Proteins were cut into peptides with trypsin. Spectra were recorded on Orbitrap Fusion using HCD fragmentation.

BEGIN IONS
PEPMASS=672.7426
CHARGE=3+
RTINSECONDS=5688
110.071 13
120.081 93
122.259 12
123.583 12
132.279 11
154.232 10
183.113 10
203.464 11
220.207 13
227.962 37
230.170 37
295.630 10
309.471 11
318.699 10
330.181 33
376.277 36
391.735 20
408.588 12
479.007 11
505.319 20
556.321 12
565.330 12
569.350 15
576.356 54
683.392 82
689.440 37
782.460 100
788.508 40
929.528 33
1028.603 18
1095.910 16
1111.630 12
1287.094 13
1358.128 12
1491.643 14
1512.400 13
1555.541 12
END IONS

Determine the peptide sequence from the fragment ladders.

Precursor m/z 672.7426, charge 3+, neutral mass 2015.206 Da.

From the C-terminus, the y series, with water plus one proton (19.018) as its origin:
y1 376.277: +357.259 = K(+229.16)
y2 505.319: +129.042 = E
y3 576.356: +71.037 = A
y4 689.440: +113.084 = L/I
y5 788.508: +99.068 = V
How far from the last y ion to MH+? 1227.71 = an unresolved gap

Beginning at a proton (1.007), read the b ions from the N-terminus:
b? 569.350: +568.343 = an unresolved gap
b? 683.392: +114.042 = N
b? 782.460: +99.068 = V
b? 929.528: +147.068 = F
b? 1028.603: +99.075 = V

Between the cleavages of b 1028.603 and y 788.508, by the precursor mass: 200.11 = a gap, perhaps L/I + S, or T + V

Together the steps give (568.343 Da)NVFV(200.11 Da)VLAEK[+229.1629], with each open stretch written as its mass. I and L are not distinguished.

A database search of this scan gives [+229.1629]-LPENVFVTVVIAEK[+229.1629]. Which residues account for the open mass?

568.343: [+229.1629]-LPE, 568.342 by calculation
200.11: TV, 200.116 by calculation
Total: 2015.207 Da calculated, 2015.206 Da from the precursor.

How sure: 0.99
Fragment matches:
imm. F 120.081
whole tag 230.170
y1 376.277
y2 505.319
b3 569.350
y3 576.356
b4 683.392
y4 689.440
b5 782.460
y5 788.508
b6 929.528
b7 1028.603
b8-H2O 1111.630